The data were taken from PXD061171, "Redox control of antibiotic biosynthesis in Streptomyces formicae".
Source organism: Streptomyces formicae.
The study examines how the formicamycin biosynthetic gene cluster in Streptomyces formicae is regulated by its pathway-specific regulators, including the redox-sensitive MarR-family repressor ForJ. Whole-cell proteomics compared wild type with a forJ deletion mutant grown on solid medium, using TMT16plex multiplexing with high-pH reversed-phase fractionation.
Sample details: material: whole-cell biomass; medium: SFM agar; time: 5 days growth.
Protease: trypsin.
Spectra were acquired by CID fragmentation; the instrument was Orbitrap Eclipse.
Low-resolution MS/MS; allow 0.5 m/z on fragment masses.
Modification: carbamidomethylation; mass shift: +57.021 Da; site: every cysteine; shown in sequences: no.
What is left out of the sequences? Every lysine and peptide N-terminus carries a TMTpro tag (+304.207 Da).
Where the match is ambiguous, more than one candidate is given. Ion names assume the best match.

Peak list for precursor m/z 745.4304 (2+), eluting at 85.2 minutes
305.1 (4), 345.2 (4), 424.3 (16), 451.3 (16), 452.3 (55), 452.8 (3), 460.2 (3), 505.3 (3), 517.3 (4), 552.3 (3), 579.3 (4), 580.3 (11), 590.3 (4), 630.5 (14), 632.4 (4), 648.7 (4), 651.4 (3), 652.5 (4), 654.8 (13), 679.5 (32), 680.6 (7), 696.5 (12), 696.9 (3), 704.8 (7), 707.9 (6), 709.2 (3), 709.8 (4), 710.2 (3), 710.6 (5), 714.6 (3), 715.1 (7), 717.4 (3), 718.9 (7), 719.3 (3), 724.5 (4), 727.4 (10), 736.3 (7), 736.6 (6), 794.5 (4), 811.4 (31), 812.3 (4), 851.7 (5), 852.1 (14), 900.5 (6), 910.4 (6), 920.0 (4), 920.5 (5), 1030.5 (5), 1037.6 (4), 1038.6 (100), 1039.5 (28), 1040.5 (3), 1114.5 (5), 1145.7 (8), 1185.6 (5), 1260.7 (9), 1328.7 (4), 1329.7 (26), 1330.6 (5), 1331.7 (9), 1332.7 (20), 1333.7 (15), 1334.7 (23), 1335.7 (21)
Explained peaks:
m/z 424.3: a1
m/z 451.3: y1
m/z 452.3: b1
m/z 580.3: y2
m/z 679.5: y3
m/z 680.6: y3 iso1
m/z 696.5: b3
m/z 736.6: parent-H2O^2
m/z 794.5: y4
m/z 811.4: b4
m/z 812.3: b4 iso1
m/z 910.4: b5
m/z 1038.6: y6
Peptide call: FPFDVEK [near certain]
Theoretical neutral mass: 1488.8474 Da
Explained intensity: 45%
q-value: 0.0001
Protein match: DUF3068 domain-containing protein (KY5_2489, A0A291Q7P8)
Precursor neutral mass: 1488.846 Da
Order taken from the database: P2-F3